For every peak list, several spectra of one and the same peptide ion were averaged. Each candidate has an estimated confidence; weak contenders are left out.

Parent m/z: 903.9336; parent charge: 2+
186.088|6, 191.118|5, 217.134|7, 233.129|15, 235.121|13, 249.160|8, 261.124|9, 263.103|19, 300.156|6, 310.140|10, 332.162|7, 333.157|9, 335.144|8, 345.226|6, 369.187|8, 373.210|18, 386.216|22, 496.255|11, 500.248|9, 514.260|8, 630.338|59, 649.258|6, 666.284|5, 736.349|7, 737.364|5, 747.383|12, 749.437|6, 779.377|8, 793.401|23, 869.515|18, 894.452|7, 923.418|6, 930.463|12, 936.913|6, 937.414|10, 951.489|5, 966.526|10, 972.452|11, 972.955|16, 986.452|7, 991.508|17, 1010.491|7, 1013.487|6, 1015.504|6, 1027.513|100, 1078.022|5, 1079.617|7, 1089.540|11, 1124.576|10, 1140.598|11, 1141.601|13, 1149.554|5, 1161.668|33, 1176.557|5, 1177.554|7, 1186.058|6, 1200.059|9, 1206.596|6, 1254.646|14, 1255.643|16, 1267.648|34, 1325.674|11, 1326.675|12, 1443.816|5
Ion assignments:
y4	386.216
y6	630.338
y7	793.401
y8	930.463
y9	1027.513
y9²⁺	514.260
y10	1140.598
y13²⁺	737.364
b2	263.103
y4-NH3	369.187
y9-NH3	1010.491
b6-H2O	649.258
int(YP-CO)	233.129
int(PH)	235.121
int(YP)	261.124
int(AN[Deamidated]L)	300.156
y10 M+1	1141.601
Candidate peptides:
* FDAFAN[Deamidated]LPHYPFPGGR 99%
Chemical formula: C87H115N21O22
Theoretical neutral mass: 1805.8526 Da
Matched intensity: 42%
Backbone bonds with an ion: 8 of 15
Protein's organism: Escherichia coli
Residues whose order the peaks leave open: F1-D2, F4-N6, P11-F12, P13-R16

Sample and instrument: Sample organism: Escherichia coli. The method of fragmentation was HCD.